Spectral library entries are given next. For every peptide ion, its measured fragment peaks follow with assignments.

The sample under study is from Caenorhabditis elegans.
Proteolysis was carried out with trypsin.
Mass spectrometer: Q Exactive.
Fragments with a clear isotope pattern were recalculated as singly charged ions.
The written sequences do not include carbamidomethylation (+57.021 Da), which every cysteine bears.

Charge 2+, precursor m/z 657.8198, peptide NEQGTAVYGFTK
142.061 (rel. int. 17)
147.112 (rel. int. 7) "y1"
152.057 (rel. int. 100)
153.040 (rel. int. 3)
155.242 (rel. int. 1)
158.091 (rel. int. 2) "int(QG-CO)"
158.935 (rel. int. 1)
171.960 (rel. int. 2)
175.119 (rel. int. 2)
185.055 (rel. int. 2)
186.087 (rel. int. 1) "int(QG)"
199.071 (rel. int. 3)
216.098 (rel. int. 19) "a2"
218.095 (rel. int. 1)
226.081 (rel. int. 13) "b2-H2O"
227.065 (rel. int. 2) "b2-NH3"
240.097 (rel. int. 2)
244.093 (rel. int. 14) "b2"
248.161 (rel. int. 5) "y2"
306.047 (rel. int. 4)
307.035 (rel. int. 2)
313.150 (rel. int. 2)
338.097 (rel. int. 2)
338.182 (rel. int. 8)
341.147 (rel. int. 2)
372.150 (rel. int. 5) "b3"
412.220 (rel. int. 2)
439.231 (rel. int. 2)
452.249 (rel. int. 12) "y4"
527.274 (rel. int. 4) "y10-H2O^2+"
560.276 (rel. int. 16)
577.291 (rel. int. 2)
615.312 (rel. int. 32) "y5"
714.381 (rel. int. 11) "y6"
747.120 (rel. int. 2)
785.417 (rel. int. 11) "y7"
822.409 (rel. int. 3)
886.468 (rel. int. 3) "y8"
943.494 (rel. int. 32) "y9"
1054.525 (rel. int. 10) "y10-NH3"
1071.541 (rel. int. 11) "y10"
1210.578 (rel. int. 5)
Assignment confidence: almost certain

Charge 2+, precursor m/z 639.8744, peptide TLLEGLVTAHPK
143.081 (rel. int. 9)
147.113 (rel. int. 16) "y1"
152.056 (rel. int. 11)
154.004 (rel. int. 4)
161.092 (rel. int. 11)
165.054 (rel. int. 8)
169.060 (rel. int. 6)
173.128 (rel. int. 10)
175.119 (rel. int. 15)
177.086 (rel. int. 4)
182.081 (rel. int. 17)
185.091 (rel. int. 5)
186.087 (rel. int. 30)
187.144 (rel. int. 68) "a2"
189.088 (rel. int. 4)
196.104 (rel. int. 5)
197.128 (rel. int. 5) "b2-H2O"
197.805 (rel. int. 4)
201.123 (rel. int. 5)
203.065 (rel. int. 4)
206.288 (rel. int. 4)
212.103 (rel. int. 4)
215.139 (rel. int. 100) "b2"
225.122 (rel. int. 4)
243.133 (rel. int. 33)
244.165 (rel. int. 10) "y2"
248.622 (rel. int. 5)
256.129 (rel. int. 12)
274.103 (rel. int. 4)
283.129 (rel. int. 17)
284.161 (rel. int. 7)
300.155 (rel. int. 8) "int(LEG)"
353.175 (rel. int. 5)
441.236 (rel. int. 5)
532.805 (rel. int. 5) "y10^2+"
560.289 (rel. int. 16)
652.384 (rel. int. 17) "y6"
755.404 (rel. int. 76)
822.476 (rel. int. 36) "y8"
868.487 (rel. int. 25)
869.472 (rel. int. 6)
896.118 (rel. int. 5)
921.420 (rel. int. 6)
922.418 (rel. int. 29)
951.522 (rel. int. 7) "y9"
993.782 (rel. int. 5)
996.550 (rel. int. 32)
1035.518 (rel. int. 8)
1064.604 (rel. int. 24) "y10"
1093.560 (rel. int. 5)
Assignment confidence: almost certain

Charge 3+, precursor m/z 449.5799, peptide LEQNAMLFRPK
147.112 (rel. int. 11) "y1"
149.023 (rel. int. 12)
150.026 (rel. int. 12)
151.027 (rel. int. 3)
157.097 (rel. int. 4)
167.056 (rel. int. 5)
183.651 (rel. int. 3)
185.188 (rel. int. 3)
186.088 (rel. int. 4) "int(NA)"
212.103 (rel. int. 9)
215.139 (rel. int. 60) "a2"
217.137 (rel. int. 3)
226.080 (rel. int. 6)
226.154 (rel. int. 4) "y2-H2O"
240.098 (rel. int. 10)
243.110 (rel. int. 10) "int(QN)"
243.134 (rel. int. 19) "b2"
244.165 (rel. int. 12) "y2"
260.197 (rel. int. 5)
265.118 (rel. int. 4)
287.151 (rel. int. 6)
297.119 (rel. int. 18)
304.175 (rel. int. 5) "int(FR)"
311.173 (rel. int. 4)
352.161 (rel. int. 10)
354.139 (rel. int. 11)
361.025 (rel. int. 55)
363.024 (rel. int. 72)
400.265 (rel. int. 8) "y3"
417.262 (rel. int. 5) "int(LFR)"
419.240 (rel. int. 9)
425.178 (rel. int. 9)
441.675 (rel. int. 4)
485.232 (rel. int. 5) "b4"
487.326 (rel. int. 5)
496.819 (rel. int. 9)
509.512 (rel. int. 3)
530.302 (rel. int. 4) "y4-NH3"
532.336 (rel. int. 5)
535.284 (rel. int. 5)
547.334 (rel. int. 60) "y4"
548.279 (rel. int. 23)
556.271 (rel. int. 9) "b5"
582.860 (rel. int. 12)
601.361 (rel. int. 8)
608.319 (rel. int. 8) "y10-H2O^2+"
617.329 (rel. int. 14) "y10^2+"
619.355 (rel. int. 16)
647.349 (rel. int. 20)
660.419 (rel. int. 100) "y5"
699.447 (rel. int. 4)
791.456 (rel. int. 42) "y6"
862.494 (rel. int. 16) "y7"
976.542 (rel. int. 7) "y8"
1002.696 (rel. int. 5)
1018.394 (rel. int. 4)
1086.580 (rel. int. 64)
Assignment confidence: almost certain

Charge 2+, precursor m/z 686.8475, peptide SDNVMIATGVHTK
142.061 (rel. int. 4)
146.092 (rel. int. 5)
147.113 (rel. int. 5) "y1"
152.056 (rel. int. 26)
157.097 (rel. int. 21)
162.203 (rel. int. 3)
175.119 (rel. int. 14)
181.061 (rel. int. 6)
185.092 (rel. int. 18)
186.123 (rel. int. 8)
203.066 (rel. int. 7) "b2"
212.102 (rel. int. 4)
214.119 (rel. int. 3)
215.139 (rel. int. 5)
237.101 (rel. int. 2)
237.123 (rel. int. 100)
239.115 (rel. int. 7)
244.075 (rel. int. 8)
246.156 (rel. int. 4)
248.161 (rel. int. 4) "y2"
248.635 (rel. int. 3)
257.123 (rel. int. 7)
265.118 (rel. int. 35)
272.069 (rel. int. 30)
290.079 (rel. int. 10)
309.118 (rel. int. 20)
317.110 (rel. int. 38) "b3"
323.139 (rel. int. 3)
324.352 (rel. int. 4)
325.038 (rel. int. 4)
340.160 (rel. int. 4)
348.154 (rel. int. 7)
353.148 (rel. int. 7)
385.218 (rel. int. 24) "y3"
388.182 (rel. int. 15) "a4"
400.129 (rel. int. 25)
416.177 (rel. int. 28) "b4"
417.156 (rel. int. 3)
431.194 (rel. int. 6)
442.286 (rel. int. 5)
449.200 (rel. int. 7)
454.193 (rel. int. 4)
474.226 (rel. int. 3)
491.315 (rel. int. 3)
495.734 (rel. int. 3)
497.257 (rel. int. 13)
532.407 (rel. int. 4)
546.287 (rel. int. 29)
560.280 (rel. int. 10)
579.774 (rel. int. 8)
625.311 (rel. int. 6)
633.812 (rel. int. 7)
642.359 (rel. int. 4) "y6"
690.302 (rel. int. 4)
695.385 (rel. int. 5) "y7-H2O"
696.356 (rel. int. 8) "y7-NH3"
706.321 (rel. int. 7)
713.396 (rel. int. 31) "y7"
725.349 (rel. int. 6)
757.353 (rel. int. 15)
793.349 (rel. int. 48)
808.475 (rel. int. 4) "y8-H2O"
826.478 (rel. int. 19) "y8"
827.461 (rel. int. 4)
876.402 (rel. int. 5)
906.440 (rel. int. 11)
907.430 (rel. int. 6)
926.465 (rel. int. 16)
947.457 (rel. int. 4)
957.515 (rel. int. 48) "y9"
990.462 (rel. int. 12)
1007.487 (rel. int. 10)
1061.488 (rel. int. 4)
1073.506 (rel. int. 9)
1108.519 (rel. int. 44) "b11-NH3"
1265.611 (rel. int. 21)
1329.603 (rel. int. 11)
1330.628 (rel. int. 6)
Assignment confidence: almost certain

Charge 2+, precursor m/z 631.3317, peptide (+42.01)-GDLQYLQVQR
147.113 (rel. int. 3)
152.056 (rel. int. 4)
157.133 (rel. int. 2)
159.076 (rel. int. 10)
159.091 (rel. int. 18)
169.097 (rel. int. 3)
173.128 (rel. int. 2)
175.119 (rel. int. 21) "y1"
180.409 (rel. int. 2)
183.113 (rel. int. 3)
185.165 (rel. int. 6)
195.871 (rel. int. 2)
195.897 (rel. int. 3)
201.123 (rel. int. 10)
203.080 (rel. int. 3)
210.087 (rel. int. 2)
213.160 (rel. int. 9)
215.066 (rel. int. 6) "b2"
228.133 (rel. int. 2) "int(QV)"
242.149 (rel. int. 16) "int(LQ)"
249.160 (rel. int. 2)
274.117 (rel. int. 2)
284.197 (rel. int. 5)
286.151 (rel. int. 2) "y2-NH3"
300.154 (rel. int. 25) "a3"
303.177 (rel. int. 10) "y2"
313.166 (rel. int. 3)
314.151 (rel. int. 5)
324.474 (rel. int. 3)
328.150 (rel. int. 48) "b3"
331.176 (rel. int. 59)
335.147 (rel. int. 14)
349.189 (rel. int. 2)
370.666 (rel. int. 2)
385.171 (rel. int. 13)
385.219 (rel. int. 2) "y3-NH3"
401.754 (rel. int. 2)
402.246 (rel. int. 14) "y3"
412.245 (rel. int. 2)
420.224 (rel. int. 13)
438.193 (rel. int. 2) "b4-H2O"
441.299 (rel. int. 2)
456.209 (rel. int. 16) "b4"
471.191 (rel. int. 2)
507.033 (rel. int. 2)
513.277 (rel. int. 2) "y4-NH3"
519.286 (rel. int. 4)
530.301 (rel. int. 29) "y4"
585.182 (rel. int. 3)
619.269 (rel. int. 12) "b5"
620.345 (rel. int. 4)
643.386 (rel. int. 44) "y5"
669.282 (rel. int. 14)
740.315 (rel. int. 3)
806.450 (rel. int. 100) "y6"
863.440 (rel. int. 45)
910.441 (rel. int. 3)
917.480 (rel. int. 16) "y7-NH3"
934.512 (rel. int. 51) "y7"
976.515 (rel. int. 3)
1047.581 (rel. int. 2) "y8"
1048.564 (rel. int. 12)
Assignment confidence: almost certain

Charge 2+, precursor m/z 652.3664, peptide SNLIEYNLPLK
152.056 (rel. int. 100)
154.236 (rel. int. 14)
157.645 (rel. int. 13)
158.821 (rel. int. 14)
159.077 (rel. int. 15)
174.160 (rel. int. 27)
199.181 (rel. int. 22)
202.082 (rel. int. 51) "b2"
315.165 (rel. int. 50) "b3"
341.021 (rel. int. 14)
357.249 (rel. int. 40) "y3"
359.029 (rel. int. 16)
360.029 (rel. int. 34)
429.087 (rel. int. 18)
430.089 (rel. int. 24)
599.290 (rel. int. 15)
635.036 (rel. int. 18)
747.436 (rel. int. 22) "y6"
765.715 (rel. int. 15)
817.377 (rel. int. 16) "b7-NH3"
876.478 (rel. int. 85) "y7"
989.568 (rel. int. 32) "y8"
1224.164 (rel. int. 20)
1661.343 (rel. int. 17)
1775.024 (rel. int. 18)
1795.737 (rel. int. 68)
Assignment confidence: almost certain